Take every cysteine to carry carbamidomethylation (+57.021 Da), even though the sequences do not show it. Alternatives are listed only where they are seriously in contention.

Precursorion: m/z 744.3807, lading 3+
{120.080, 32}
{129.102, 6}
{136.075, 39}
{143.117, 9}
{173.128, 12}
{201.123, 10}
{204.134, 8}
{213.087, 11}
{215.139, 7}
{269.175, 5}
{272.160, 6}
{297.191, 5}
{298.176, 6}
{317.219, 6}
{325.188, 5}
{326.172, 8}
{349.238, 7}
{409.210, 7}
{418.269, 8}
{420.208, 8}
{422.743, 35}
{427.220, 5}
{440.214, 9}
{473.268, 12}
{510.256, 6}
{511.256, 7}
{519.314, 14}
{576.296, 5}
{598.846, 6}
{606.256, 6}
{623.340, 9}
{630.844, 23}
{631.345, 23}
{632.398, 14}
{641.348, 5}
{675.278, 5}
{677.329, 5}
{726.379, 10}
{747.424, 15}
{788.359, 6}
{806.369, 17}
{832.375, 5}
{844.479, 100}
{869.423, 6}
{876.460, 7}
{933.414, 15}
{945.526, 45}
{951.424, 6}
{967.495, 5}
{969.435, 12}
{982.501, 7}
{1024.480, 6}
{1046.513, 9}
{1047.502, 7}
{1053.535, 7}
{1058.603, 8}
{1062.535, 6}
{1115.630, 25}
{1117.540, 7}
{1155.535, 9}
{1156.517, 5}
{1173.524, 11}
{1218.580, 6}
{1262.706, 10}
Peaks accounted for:
204.134: y2 +GK
317.219: y3 +L
418.269: y4 +T
519.314: y5 +T
632.398: y6 +I
747.424: y7 +D
844.479: y8 +P
422.743: y8 2+
945.526: y9 +T
473.268: y9 2+
1058.603: y10 +I
1115.630: y11 +G
1262.706: y12 +F
201.123: b2 +LS
677.329: b7
806.369: b8 +E
969.435: b9 +Y
1173.524: b11 +FG
129.102: y1-H2O
623.340: y12-NH3 2+
788.359: b8-H2O
951.424: b9-H2O
173.128: a2
213.087: int PD
215.139: int IT
272.160: int GIT
326.172: int PDI
427.220: int ITPD
641.348: int PDITTL
120.080: Imm-F
136.075: Imm-Y
Sequence: LSYGGAQEYFGITPDITTLGK
P(correct): 99%
Precursor error: +2.0 ppm
Explained intensity: 66%
Bond coverage: 14 of 20
Protein: glutamate-1-semialdehyde 2,1-aminomutase (KIW84_050033, A0A9D4WIQ7)
Location: 295-315
Taxon: Pisum sativum
Precursor neutral mass: 2230.120 Da
Residues whose order the peaks leave open: L1-S2, Y3-Q7, G20-K21

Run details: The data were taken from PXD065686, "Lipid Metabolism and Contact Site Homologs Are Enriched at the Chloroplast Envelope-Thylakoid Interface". Material from Lathyrus oleraceus was analysed. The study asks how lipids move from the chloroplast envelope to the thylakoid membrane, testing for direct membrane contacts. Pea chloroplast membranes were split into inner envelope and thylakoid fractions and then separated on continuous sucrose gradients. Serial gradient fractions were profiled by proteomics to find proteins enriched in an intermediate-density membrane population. Sample details: material: chloroplast membrane fraction; extract: sucrose gradient membrane fraction, in-gel tryptic digest. Proteolytic enzyme: trypsin. Source instrument: Orbitrap Eclipse.